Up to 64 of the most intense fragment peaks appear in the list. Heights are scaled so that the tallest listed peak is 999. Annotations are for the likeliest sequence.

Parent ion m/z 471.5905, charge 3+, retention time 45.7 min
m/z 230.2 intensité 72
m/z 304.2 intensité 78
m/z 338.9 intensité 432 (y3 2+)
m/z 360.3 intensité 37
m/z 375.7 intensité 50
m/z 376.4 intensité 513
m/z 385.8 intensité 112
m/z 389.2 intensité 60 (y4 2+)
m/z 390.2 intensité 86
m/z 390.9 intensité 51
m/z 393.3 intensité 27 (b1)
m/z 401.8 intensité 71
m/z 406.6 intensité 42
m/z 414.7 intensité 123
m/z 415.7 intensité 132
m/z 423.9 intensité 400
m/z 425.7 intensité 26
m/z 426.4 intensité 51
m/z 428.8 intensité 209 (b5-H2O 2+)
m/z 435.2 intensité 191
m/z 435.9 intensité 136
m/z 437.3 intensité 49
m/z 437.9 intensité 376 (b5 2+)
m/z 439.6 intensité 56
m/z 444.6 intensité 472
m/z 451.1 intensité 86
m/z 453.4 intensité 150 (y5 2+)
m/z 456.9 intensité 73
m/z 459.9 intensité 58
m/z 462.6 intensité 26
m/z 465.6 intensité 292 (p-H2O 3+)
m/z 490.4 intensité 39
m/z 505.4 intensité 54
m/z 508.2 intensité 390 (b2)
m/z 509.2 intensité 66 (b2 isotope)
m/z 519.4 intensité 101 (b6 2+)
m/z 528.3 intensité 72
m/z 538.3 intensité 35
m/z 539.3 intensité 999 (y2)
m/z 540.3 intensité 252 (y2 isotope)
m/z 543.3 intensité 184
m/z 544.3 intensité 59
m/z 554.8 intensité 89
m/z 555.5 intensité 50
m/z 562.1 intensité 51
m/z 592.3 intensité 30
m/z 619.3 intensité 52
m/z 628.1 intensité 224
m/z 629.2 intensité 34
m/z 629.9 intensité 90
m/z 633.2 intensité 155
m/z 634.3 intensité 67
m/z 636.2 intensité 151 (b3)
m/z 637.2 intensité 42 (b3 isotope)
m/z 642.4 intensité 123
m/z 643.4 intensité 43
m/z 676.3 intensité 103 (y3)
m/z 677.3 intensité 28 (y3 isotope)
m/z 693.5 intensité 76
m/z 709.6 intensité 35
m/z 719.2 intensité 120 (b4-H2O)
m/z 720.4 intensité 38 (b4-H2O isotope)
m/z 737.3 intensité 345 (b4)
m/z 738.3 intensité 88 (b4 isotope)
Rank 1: (tmt)-YDQTHYK(tmt) - very high
Modified residues: a TMT 6/10/11-plex tag on the N-terminus and a TMT 6/10/11-plex tag on K7
Elemental formula: C59[13C]8H99N13[15N]2O18
Theoretical neutral mass: 1411.7502 Da
Mass error: -0.3 ppm
Bond coverage: 6 of 6
Taxon: Paratrimastix pyriformis
Measured neutral mass: 1411.750 Da

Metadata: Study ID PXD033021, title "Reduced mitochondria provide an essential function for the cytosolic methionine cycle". This sample is of Paratrimastix pyriformis origin. Digestion enzyme: trypsin. The measurements used Orbitrap Fusion as the mass spectrometer and CID for fragmentation. MS2 resolution: low (0.5 m/z tolerance).